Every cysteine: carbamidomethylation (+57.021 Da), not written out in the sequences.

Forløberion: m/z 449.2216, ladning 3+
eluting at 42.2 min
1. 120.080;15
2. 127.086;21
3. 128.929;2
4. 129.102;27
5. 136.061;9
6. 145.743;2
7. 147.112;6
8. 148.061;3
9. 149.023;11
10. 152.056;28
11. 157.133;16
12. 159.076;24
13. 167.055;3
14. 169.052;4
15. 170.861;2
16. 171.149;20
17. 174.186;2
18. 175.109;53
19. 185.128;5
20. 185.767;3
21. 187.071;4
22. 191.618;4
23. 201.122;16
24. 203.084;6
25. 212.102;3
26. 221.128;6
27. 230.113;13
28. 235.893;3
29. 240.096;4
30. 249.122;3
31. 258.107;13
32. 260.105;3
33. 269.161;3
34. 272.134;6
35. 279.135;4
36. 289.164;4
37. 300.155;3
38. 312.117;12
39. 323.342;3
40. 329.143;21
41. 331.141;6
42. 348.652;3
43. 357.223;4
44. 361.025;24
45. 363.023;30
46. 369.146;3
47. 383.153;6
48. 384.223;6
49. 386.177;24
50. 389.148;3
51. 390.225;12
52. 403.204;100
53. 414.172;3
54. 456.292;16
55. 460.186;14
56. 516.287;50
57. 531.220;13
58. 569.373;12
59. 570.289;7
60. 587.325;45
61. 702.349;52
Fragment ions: 289.164 is y2, 403.204 is y3, 516.287 is y4, 587.325 is y5, 702.349 is y6, 203.084 is b2, 331.141 is b3, 460.186 is b4, 531.220 is b5, 272.134 is y2-17, 386.177 is y3-17, 300.155 is int(AID), 329.143 is int(QEA), 389.148 is int(MQE)
Proposed sequence: AMQEAIDAINNR - high, 99%
Precursor mass error: -1.9 ppm
Share of listed intensity explained: 42%
Bonds covered: 9 of 11
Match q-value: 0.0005

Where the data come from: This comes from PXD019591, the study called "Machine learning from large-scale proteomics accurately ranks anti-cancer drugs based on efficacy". Species: Homo sapiens. Recorded for this sample: material: cancer cell line. The proteins underwent trypsin digestion. MS used: Q Exactive Plus.